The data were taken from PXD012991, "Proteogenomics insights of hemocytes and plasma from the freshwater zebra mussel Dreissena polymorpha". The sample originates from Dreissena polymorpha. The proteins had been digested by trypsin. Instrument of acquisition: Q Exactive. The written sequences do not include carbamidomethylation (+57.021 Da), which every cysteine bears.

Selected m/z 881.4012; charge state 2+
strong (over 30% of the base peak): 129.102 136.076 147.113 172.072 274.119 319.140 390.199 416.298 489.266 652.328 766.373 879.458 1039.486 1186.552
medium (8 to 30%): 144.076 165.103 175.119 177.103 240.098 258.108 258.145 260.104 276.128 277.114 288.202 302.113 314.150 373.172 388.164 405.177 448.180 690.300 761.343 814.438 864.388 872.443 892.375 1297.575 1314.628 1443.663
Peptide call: NGFEQFCINYVNEK (confident, 99%)
Elemental formula: C78H112N20O25S | Error: +2.9 ppm | Share of listed intensity explained: 69% | Bonds covered: 11 of 13 | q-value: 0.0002 | Source protein: Uncharacterized protein (DPMN_114026, A0A9D4KJ51) | Location: 375-388 | Taxon: Dreissena polymorpha
Peak identities: [(147.113, "y1 +K"), (390.199, "y3 +NE"), (489.266, "y4 +V"), (652.328, "y5 +Y"), (766.373, "y6 +N"), (879.458, "y7 +I"), (1039.486, "y8 +C"), (1186.552, "y9 +F"), (1443.663, "y11 +EQ"), (172.072, "b2 +NG"), (319.140, "b3 +F"), (448.180, "b4 +E"), (129.102, "y1-H2O"), (258.145, "y2-H2O"), (373.172, "y3-NH3"), (302.113, "b3-NH3"), (144.076, "a2"), (240.098, "int. EQ-H2O"), (258.108, "int. EQ"), (388.164, "int. CIN"), (405.177, "int. FEQ"), (136.076, "immonium Y")]